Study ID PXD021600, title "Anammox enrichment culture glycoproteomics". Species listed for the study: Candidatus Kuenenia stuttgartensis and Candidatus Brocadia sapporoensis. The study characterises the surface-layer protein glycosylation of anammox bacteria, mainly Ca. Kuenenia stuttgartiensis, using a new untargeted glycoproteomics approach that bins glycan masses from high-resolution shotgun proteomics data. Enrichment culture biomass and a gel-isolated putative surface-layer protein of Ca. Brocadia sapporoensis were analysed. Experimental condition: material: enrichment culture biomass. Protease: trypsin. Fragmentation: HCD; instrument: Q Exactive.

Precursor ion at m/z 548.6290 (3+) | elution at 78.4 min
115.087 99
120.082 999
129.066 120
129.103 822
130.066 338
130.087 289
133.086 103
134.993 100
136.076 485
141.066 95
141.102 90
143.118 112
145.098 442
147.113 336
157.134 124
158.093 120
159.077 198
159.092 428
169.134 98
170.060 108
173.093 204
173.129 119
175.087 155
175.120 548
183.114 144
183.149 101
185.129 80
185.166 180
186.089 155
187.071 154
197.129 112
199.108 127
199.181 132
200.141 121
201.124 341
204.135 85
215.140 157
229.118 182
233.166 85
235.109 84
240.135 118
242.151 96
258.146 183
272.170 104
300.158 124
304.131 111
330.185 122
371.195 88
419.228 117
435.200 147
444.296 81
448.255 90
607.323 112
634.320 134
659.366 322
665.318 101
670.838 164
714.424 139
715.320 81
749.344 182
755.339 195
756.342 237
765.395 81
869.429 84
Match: AAIDLLGQIDSQSGQK [90%]
Modified residues: none
Formula: C69H118N20O26
Monoisotopic mass: 1642.8526 Da
Error: +7.6 ppm
Explained intensity: 19%
Bond coverage: 5 of 15
Fragment matches: 115.087 a2+, 129.103 y1-H2O+, 130.087 y1-NH3+, 147.113 y1+, 258.146 y2-NH3+, 371.195 b4+, 419.228 y4+, 634.320 y6+, 749.344 y7+